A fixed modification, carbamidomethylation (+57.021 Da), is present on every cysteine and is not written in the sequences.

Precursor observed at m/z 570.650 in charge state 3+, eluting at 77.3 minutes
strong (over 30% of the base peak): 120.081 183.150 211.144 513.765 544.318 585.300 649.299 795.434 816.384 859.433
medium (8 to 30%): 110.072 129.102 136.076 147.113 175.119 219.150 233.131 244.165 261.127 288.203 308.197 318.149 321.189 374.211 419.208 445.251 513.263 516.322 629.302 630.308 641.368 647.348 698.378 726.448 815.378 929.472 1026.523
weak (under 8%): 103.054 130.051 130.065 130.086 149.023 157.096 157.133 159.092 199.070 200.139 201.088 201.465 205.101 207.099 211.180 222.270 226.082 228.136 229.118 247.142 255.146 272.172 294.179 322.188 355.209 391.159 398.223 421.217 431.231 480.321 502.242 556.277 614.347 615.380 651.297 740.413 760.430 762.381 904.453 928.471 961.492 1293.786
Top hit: M[Oxidation]LLAVPPIPITEM[Oxidation]PR
Probability: 99%
Calculated mass: 1708.9256 Da
Species: Drosophila melanogaster
Precursor neutral mass: 1708.928 Da
Order not fixed by the main ion series: M1-L2, P7-I8, T11-E12
Fragment annotation: 175.119: y1; 233.131: a2; 255.146: y2-NH3; 261.127: b2; 272.172: y2; 294.179: internal-VPP; 308.197: internal-PPI; 355.209: y3-CH4SO; 374.211: b3; 419.208: y3; 421.217: y7-H2O++; 445.251: b4; 480.321: b5-CH4SO; 516.322: a5; 544.318: b5; 585.300: y5-CH4SO; 641.368: b6; 649.299: y5; 762.381: y6; 795.434: y7-CH4SO; 859.433: y7

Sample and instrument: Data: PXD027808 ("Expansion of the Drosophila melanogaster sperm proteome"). The sample under study is from Drosophila melanogaster. Sample details: strain: w1118; material: sperm from seminal vesicles; time: 7 days old; medium: cornmeal medium. Protease for the digest: trypsin. Note that the instrument was Q Exactive.